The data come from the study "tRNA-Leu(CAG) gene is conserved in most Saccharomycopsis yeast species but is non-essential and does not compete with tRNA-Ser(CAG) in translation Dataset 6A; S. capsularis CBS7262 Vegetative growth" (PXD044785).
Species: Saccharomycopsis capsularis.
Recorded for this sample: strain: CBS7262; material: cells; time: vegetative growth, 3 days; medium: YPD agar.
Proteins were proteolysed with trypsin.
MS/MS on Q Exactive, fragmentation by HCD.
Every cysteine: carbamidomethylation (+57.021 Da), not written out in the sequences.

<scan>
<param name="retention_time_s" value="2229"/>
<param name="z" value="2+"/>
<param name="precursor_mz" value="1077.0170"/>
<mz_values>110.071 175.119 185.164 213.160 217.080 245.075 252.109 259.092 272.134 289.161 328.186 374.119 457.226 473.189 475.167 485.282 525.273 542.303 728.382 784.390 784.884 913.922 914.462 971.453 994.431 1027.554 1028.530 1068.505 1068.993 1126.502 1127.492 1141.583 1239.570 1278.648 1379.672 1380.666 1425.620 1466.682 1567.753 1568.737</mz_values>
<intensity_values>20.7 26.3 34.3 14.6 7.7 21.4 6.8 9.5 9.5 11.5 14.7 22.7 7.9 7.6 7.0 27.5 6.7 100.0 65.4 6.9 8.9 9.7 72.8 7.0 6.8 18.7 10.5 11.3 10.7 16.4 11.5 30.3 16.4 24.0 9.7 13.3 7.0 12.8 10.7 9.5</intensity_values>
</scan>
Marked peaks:
175.12 → y1
289.16 → y2
485.28 → y4
542.30 → y5
728.38 → y6
914.46 → y7
1027.55 → y8
1141.58 → y9
1278.65 → y10
784.39 → y13^2
213.16 → b2
328.19 → b3
457.23 → b4
1126.50 → b10
272.13 → y2-17
525.27 → y5-17
185.16 → a2
1068.51 → precursor-17^2
217.08 → internal-DE-28
245.08 → internal-DE
252.11 → internal-HN
259.09 → internal-EE
374.12 → internal-DEE
473.19 → internal-VDEE
475.17 → internal-DEET
110.07 → imm(H)
Candidate sequences:
1. IVDEETSTHNIWWGPVNR [confident]
PTMs: none; Calculated mass: 2152.0338 Da; Matched intensity: 81%; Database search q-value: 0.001; Protein: Phosphoenolpyruvate carboxykinase (ATP) (DASC09_025290, A0AAV5QL92); Residues: 64-81; Observed mass: 2152.019 Da